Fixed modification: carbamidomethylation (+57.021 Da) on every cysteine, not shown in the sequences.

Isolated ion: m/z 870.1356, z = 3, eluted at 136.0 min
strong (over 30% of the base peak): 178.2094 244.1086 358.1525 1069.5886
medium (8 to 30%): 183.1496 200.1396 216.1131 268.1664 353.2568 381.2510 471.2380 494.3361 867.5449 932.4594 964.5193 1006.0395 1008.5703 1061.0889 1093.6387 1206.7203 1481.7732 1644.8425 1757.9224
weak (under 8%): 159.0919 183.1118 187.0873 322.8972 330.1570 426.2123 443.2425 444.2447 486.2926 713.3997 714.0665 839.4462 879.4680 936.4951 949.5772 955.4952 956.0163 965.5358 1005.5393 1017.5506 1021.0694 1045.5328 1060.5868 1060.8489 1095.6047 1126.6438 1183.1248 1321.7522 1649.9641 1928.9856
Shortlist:
1) GWNIPIGLLYCDLPEPRKPLEK (very high)
Mods: only the fixed ones | Formula: C121H190N30O32S | Monoisotopic mass: 2607.3883 Da | Cleavages seen: 13 of 21 | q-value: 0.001 | Cleavage: one end was not made by the enzyme
Ions assigned: 159.0919 [immonium W]; 216.1131 [a2]; 244.1086 [b2]; 268.1664 [int(PIG)]; 330.1570 [a3]; 358.1525 [b3]; 381.2510 [int(IPIG)]; 443.2425 [a4]; 471.2380 [b4]; 486.2926 [y4]; 494.3361 [int(PIGLL)]; 867.5449 [y7]; 879.4680 [y14²⁺]; 956.0163 [y16-NH3²⁺]; 964.5193 [y16²⁺]; 1021.0694 [y17²⁺]; 1060.5868 [y18-H2O²⁺]; 1061.0889 [y18-H2O²⁺ 13C]; 1069.5886 [y18²⁺]; 1093.6387 [y9]; 1206.7203 [y10]; 1321.7522 [y11]; 1481.7732 [y12]; 1644.8425 [y13]; 1757.9224 [y14]

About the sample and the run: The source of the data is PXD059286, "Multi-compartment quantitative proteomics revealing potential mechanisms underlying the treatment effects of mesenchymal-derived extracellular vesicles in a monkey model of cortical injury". This sample is of Macaca mulatta origin. Sample details: material: depleted plasma; health: cortical injury of primary motor cortex; time: 14 days after injury (before second infusion). For digestion, trypsin was used. The mass spectrometer used was Orbitrap Fusion Lumos, with HCD as the fragmentation method.